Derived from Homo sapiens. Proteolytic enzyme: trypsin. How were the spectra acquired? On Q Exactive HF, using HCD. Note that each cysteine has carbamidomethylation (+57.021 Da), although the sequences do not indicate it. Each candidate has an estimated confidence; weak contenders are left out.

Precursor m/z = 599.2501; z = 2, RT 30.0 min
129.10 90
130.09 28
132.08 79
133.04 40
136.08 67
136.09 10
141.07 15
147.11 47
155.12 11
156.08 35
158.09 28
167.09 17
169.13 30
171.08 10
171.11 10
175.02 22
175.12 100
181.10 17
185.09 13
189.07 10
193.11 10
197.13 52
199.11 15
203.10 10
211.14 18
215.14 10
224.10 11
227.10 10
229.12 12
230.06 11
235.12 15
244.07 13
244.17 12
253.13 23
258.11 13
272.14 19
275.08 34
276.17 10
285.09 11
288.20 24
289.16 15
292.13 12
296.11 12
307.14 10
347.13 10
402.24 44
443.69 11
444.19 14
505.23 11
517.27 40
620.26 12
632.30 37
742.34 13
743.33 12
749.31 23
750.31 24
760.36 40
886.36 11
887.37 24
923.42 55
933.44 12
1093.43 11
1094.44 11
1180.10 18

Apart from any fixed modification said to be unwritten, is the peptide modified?
No reportable modification.

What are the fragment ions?
m/z 175.12: y1 +R
m/z 289.16: y2 +N
m/z 402.24: y3 +I
m/z 517.27: y4 +D
m/z 632.30: y5 +D
m/z 760.36: y6 +Q
m/z 923.42: y7 +Y
m/z 275.08: b2 +NC
m/z 158.09: y1-NH3
m/z 272.14: y2-NH3
m/z 742.34: y6-H2O
m/z 743.33: y6-NH3
m/z 133.04: imm. C(cam)
m/z 136.08: imm. Y

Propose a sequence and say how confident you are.
  NCYQDDINR, probability 0.99

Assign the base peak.
m/z 175.12 represents y1, namely the last residue (R), charge 1+.

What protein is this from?
Ubiquitin carboxyl-terminal hydrolase 8 (USP8, P40818), residues 808 to 816.